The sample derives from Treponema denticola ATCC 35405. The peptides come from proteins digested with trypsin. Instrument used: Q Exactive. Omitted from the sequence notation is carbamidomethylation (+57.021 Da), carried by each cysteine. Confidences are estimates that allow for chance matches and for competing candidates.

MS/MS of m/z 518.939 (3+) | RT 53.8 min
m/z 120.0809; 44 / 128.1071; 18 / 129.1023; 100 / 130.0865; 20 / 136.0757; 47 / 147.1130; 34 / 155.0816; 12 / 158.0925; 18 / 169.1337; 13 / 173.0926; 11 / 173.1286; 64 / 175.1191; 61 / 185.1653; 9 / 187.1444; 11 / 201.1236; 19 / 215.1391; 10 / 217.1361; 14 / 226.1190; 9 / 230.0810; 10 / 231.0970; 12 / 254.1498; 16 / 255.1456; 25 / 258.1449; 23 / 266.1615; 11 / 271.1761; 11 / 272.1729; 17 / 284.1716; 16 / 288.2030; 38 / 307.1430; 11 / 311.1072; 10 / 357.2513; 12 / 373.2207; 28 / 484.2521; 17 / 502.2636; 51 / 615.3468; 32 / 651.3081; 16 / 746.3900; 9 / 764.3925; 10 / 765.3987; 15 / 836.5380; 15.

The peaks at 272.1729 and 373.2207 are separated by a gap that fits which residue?
The gap comes to 101.0478. The residue that fits is threonine (T), residue mass 101.0477.

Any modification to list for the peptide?
Yes; oxidation on M4.

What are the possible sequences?
LKYM[+15.9949]VGTMIETPR
Estimated probability: 0.90
Runners-up: LKYMVGTM[+15.9949]IETPR (0.05)

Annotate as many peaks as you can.
175.12 (y1), 272.17 (y2), 373.22 (y3), 502.26 (y4), 615.35 (y5), 746.39 (y6), 158.09 (y1-NH3), 255.15 (y2-NH3), 484.25 (y4-H2O), 258.14 (int. VGT), 136.08 (Imm-Y)

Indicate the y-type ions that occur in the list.
y1, y2, y3, y4, y5 and y6.